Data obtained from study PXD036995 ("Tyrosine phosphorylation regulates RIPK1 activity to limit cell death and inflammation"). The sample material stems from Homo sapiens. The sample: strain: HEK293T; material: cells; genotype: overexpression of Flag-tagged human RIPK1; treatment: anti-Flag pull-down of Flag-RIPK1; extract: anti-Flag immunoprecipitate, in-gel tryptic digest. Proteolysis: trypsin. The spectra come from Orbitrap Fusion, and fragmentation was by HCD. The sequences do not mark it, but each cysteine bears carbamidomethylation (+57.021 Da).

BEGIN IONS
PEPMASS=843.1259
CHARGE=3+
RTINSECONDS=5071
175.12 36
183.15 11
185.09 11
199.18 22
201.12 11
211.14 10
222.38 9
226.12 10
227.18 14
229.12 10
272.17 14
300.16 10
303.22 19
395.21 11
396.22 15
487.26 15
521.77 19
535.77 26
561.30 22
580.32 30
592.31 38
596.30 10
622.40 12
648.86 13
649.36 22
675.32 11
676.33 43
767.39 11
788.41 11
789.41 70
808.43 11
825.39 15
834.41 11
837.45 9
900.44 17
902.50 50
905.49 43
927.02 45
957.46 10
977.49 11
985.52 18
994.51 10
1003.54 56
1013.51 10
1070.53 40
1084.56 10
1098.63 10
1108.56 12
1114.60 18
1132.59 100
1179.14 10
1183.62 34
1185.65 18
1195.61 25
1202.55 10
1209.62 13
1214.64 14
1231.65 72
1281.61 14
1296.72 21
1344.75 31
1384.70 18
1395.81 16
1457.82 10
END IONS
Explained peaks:
175.12  y1 +R
303.22  y2 +K
561.30  y4 +EE
676.33  y5 +D
789.41  y6 +L
395.21  y6²⁺
902.50  y7 +L
1003.54  y8 +T
1132.59  y9 +E
1231.65  y10 +V
1344.75  y11 +L
1457.82  y12 +L
927.02  y17²⁺
1114.60  y20²⁺ +SCK
1179.14  y21²⁺ +E
1214.64  y22²⁺ +A
300.16  b3 +VAE
675.32  b6 +SCK
900.44  b9 +PGA
957.46  b10 +G
1070.53  b11 +L
535.77  b11²⁺
1183.62  b12 +L
592.31  b12²⁺
1296.72  b13 +L
648.86  b13²⁺
985.52  y8-H2O
837.45  p-NH3³⁺
199.18  internal LL-CO
201.12  internal VE-CO
226.12  internal PGA
227.18  internal LL
229.12  internal VE
Leading candidate: VAESCKPGAGLLLVETLLDEEKR [99%]
Mods: only the fixed ones
Elemental formula: C109H187N29O37S
Mass error: +7.7 ppm
From protein: Probable bifunctional dTTP/UTP pyrophosphatase/methyltransferase protein (ASMTL, O95671)
Protein positions: 542-564
Neutral mass: 2526.356 Da
Order not fixed by the main ion series: S4-K6, P7-A9